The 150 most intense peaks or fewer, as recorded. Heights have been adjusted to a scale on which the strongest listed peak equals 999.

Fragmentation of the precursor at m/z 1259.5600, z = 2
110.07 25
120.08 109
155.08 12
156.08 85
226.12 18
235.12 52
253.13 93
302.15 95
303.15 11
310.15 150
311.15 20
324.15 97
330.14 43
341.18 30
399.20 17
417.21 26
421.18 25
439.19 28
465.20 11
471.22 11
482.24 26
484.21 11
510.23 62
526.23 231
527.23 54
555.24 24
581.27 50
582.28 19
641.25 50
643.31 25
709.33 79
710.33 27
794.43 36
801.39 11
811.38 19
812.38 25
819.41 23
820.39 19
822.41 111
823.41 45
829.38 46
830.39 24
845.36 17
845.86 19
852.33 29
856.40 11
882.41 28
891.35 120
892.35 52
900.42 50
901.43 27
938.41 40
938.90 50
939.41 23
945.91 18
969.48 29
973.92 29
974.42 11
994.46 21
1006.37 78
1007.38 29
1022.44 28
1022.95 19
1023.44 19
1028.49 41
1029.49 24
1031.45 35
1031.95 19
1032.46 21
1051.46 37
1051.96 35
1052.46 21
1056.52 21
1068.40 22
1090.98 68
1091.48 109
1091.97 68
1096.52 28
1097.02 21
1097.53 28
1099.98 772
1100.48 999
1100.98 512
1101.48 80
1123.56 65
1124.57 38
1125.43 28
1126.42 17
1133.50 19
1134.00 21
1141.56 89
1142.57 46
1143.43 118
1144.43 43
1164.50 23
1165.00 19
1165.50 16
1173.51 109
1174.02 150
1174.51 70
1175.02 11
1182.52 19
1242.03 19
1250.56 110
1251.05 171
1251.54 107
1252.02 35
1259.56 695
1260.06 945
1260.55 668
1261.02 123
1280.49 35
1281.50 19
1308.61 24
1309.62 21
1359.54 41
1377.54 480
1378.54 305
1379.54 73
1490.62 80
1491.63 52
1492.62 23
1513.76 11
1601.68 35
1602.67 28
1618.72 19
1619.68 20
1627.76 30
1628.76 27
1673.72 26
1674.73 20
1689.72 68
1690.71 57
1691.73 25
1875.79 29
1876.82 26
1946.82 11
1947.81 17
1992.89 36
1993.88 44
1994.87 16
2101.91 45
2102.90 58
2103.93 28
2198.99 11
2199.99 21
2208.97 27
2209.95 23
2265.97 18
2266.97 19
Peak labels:
y1 +H	156.08
y2 +P	253.13
y3 +G	310.15
y4 +E	439.19
y5 +S	526.23
y6 +D	641.25
y8 +SY	891.35
y9 +D	1006.37
y10 +H	1143.43
y11 +H	1280.49
y12 +P	1377.54
y13 +L	1490.62
y15 +AQ	1689.72
y15(2+)	845.36
y16 +W	1875.79
y16(2+)	938.41
y18 +PE	2101.91
y18(2+)	1051.46
y19(2+) +P	1099.98
y20(2+) +F	1173.51
b4	417.21
b6 +PE	643.31
b7 +W	829.38
b8 +A	900.42
b9 +Q	1028.49
b10 +L	1141.56
b14	1627.76
b17 +SYD	1992.89
b19 +SE	2208.97
b20 +G	2265.97
b20(2+)	1133.50
y2-18	235.12
y4-18	421.18
y10-18	1125.43
y12-18	1359.54
y14-17	1601.68
y19-18(2+)	1090.98
y19-17(2+)	1091.48
y20-18(2+)	1164.50
b2-18	155.08
b3-18	302.15
b4-18	399.20
b7-18	811.38
b8-18	882.41
b10-18	1123.56
b18-18(2+)	1031.45
a7	801.39
parent-18(2+)	1250.56
int(PPE)	324.15
int(FPPE)	471.22
int(PPEW)	510.23
int(PPEWA)	581.27
int(PPEWAQ)	709.33
immonium H	110.07
immonium F	120.08
b3-18 M+1	303.15
y3 M+1	311.15
y5 M+1	527.23
int(PPEWA) M+1	582.28
int(PPEWAQ) M+1	710.33
b7 M+1	830.39
y15(2+) M+1	845.86
y8 M+1	892.35
b8 M+1	901.43
y16(2+) M+1	938.90
y16(2+) M+2	939.41
y9 M+1	1007.38
b9 M+1	1029.49
b18-18(2+) M+1	1031.95
b18-18(2+) M+2	1032.46
y18(2+) M+1	1051.96
y18(2+) M+2	1052.46
y19-17(2+) M+1	1091.97
y19(2+) M+1	1100.48
y19(2+) M+2	1100.98
y19(2+) M+3	1101.48
b10-18 M+1	1124.57
y10-18 M+1	1126.42
b20(2+) M+1	1134.00
b10 M+1	1142.57
y10 M+1	1144.43
y20-18(2+) M+1	1165.00
y20-18(2+) M+2	1165.50
y20(2+) M+1	1174.02
y20(2+) M+2	1174.51
y20(2+) M+3	1175.02
y11 M+1	1281.50
y12 M+1	1378.54
y12 M+2	1379.54
y13 M+1	1491.63
y13 M+2	1492.62
y14-17 M+1	1602.67
b14 M+1	1628.76
y15 M+1	1690.71
y15 M+2	1691.73
b17 M+1	1993.88
b17 M+2	1994.87
b20 M+1	2266.97
Best match: ATFPPEWAQLPHHDSYDSEGPH (99%)
Calculated monoisotopic mass: 2517.0986 Da; Intensity explained: 66%; Cleavages seen: 18 of 21; Order not shown by the fragments: A1-T2, P5-E6, S15-Y16

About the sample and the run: The origin of the sample is Homo sapiens. Fragmentation by HCD.